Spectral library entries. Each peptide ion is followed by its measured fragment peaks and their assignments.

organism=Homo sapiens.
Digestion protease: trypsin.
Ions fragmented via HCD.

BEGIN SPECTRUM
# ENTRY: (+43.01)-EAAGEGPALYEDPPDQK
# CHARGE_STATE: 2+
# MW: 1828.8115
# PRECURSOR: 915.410
# Peak m/z,RA,ion
129.10,0.01,y1-H2O
147.11,0.03,y1
169.10,0.01,internal-PA
173.06,0.08,b1
183.15,0.01,
187.07,0.03,internal-GE
200.10,0.01,internal-AAG
213.12,0.03,
226.12,0.01,internal-GPA
241.12,0.03,
244.09,0.26,b2
258.11,0.02,internal-AGE
258.15,0.03,y2-NH3
272.12,0.01,
275.17,0.04,y2
278.11,0.02,
282.18,0.01,internal-PAL
297.12,0.04,b3-H2O
301.15,0.01,
310.14,0.03,internal-DPP
315.13,0.19,b3
329.15,0.04,internal-AAGE
354.14,0.01,b4-H2O
357.25,0.06,
372.15,0.08,b4
390.20,0.01,y3
412.18,0.01,
429.25,0.05,
438.20,0.02,internal-PPDQ
445.25,0.01,
456.21,0.09,
462.16,0.01,
478.19,0.03,
487.25,0.06,y4
501.20,0.03,b5
554.26,0.01,
558.22,0.04,b6
566.29,0.06,y5-H2O
584.30,1.00,y5
588.28,0.01,y10²⁺
606.28,0.13,
637.31,0.01,
665.32,0.01,y12²⁺
665.84,0.03,
667.35,0.02,
689.32,0.04,
699.33,0.04,y6
711.38,0.06,
726.30,0.01,b8
730.36,0.01,
733.19,0.17,
735.21,0.16,
746.34,0.04,
759.20,0.06,
777.80,0.03,
828.38,0.04,y7
843.91,0.01,
844.41,0.03,
850.83,0.03,
851.32,0.02,
887.26,0.07,
897.51,0.01,
898.52,0.02,
905.87,0.06,
932.41,0.01,
942.98,0.03,
943.51,0.05,
943.98,0.03,
944.50,0.02,
991.43,0.14,y8
1055.48,0.01,
1074.48,0.01,
1104.53,0.04,y9
1114.65,0.01,
1205.45,0.02,
1207.48,0.01,
1223.45,0.08,
1245.45,0.01,
1246.47,0.03,
1272.61,0.07,y11
1329.63,0.12,y12
1458.70,0.01,
1515.71,0.01,y14
END SPECTRUM
Chance of being right: 0.99

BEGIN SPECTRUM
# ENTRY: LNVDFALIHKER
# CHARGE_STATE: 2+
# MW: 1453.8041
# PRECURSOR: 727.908
# Peak m/z,RA,ion
110.07,0.09,imm H
120.08,0.10,imm F
129.10,0.07,
130.09,0.03,
136.08,0.04,
143.12,0.05,
147.11,0.07,
157.13,0.03,
166.06,0.07,
171.11,0.10,
175.12,0.21,y1
183.11,0.15,
185.17,0.03,
186.12,0.07,internal-NV-CO
199.18,0.05,internal-LI-CO
200.14,0.09,a2
201.12,0.03,
211.11,0.15,b2-NH3
214.12,0.09,internal-NV
223.15,0.03,internal-IH-CO
227.18,0.05,internal-LI
228.13,1.00,b2
231.10,0.04,
234.12,0.04,
251.15,0.14,internal-IH
263.10,0.04,internal-DF
266.16,0.04,internal-HK
275.17,0.04,
282.18,0.07,
284.20,0.06,
304.16,0.12,y2
327.20,0.09,b3
329.15,0.10,internal-NVD
332.19,0.11,internal-FAL
334.14,0.07,internal-DFA
362.17,0.03,internal-VDF
403.23,0.14,
404.22,0.04,
425.20,0.07,b4-NH3
432.26,0.24,y3
433.76,0.05,y7²⁺
442.23,0.18,b4
447.22,0.06,
469.08,0.04,
476.21,0.04,internal-NVDF
497.08,0.05,
507.30,0.17,y8²⁺
514.11,0.03,
518.26,0.04,
530.23,0.03,
544.28,0.04,
547.28,0.07,
552.29,0.03,y4-NH3
561.31,0.05,
561.83,0.04,
564.81,0.15,y9²⁺
568.15,0.11,
569.32,0.69,y4
589.30,0.04,b5
596.15,0.30,
614.35,0.34,y10²⁺
615.31,0.29,
628.15,0.04,
643.31,0.08,b6-NH3
660.34,0.13,b6
662.85,0.04,y11-NH3²⁺
670.80,0.07,
671.38,0.22,
676.85,0.14,
682.40,0.52,y5
683.19,0.04,
702.34,0.61,
710.41,0.04,
718.92,0.07,
719.40,0.14,
756.39,0.05,b7-NH3
773.42,0.07,b7
795.48,0.46,y6
801.41,0.32,
841.82,0.03,
842.31,0.05,
866.52,0.62,y7
886.50,0.03,b8
891.85,0.05,
914.49,0.06,
922.49,0.08,
948.40,0.03,
1013.59,0.55,y8
1015.56,0.07,
1023.57,0.05,b9
1089.51,0.05,
1111.59,0.03,y9-NH3
1128.62,0.78,y9
1151.65,0.03,b10
1186.52,0.03,
1203.54,0.16,
1227.68,0.36,y10
1234.51,0.03,
1280.70,0.04,b11
1352.70,0.05,
END SPECTRUM
Chance of being right: 0.99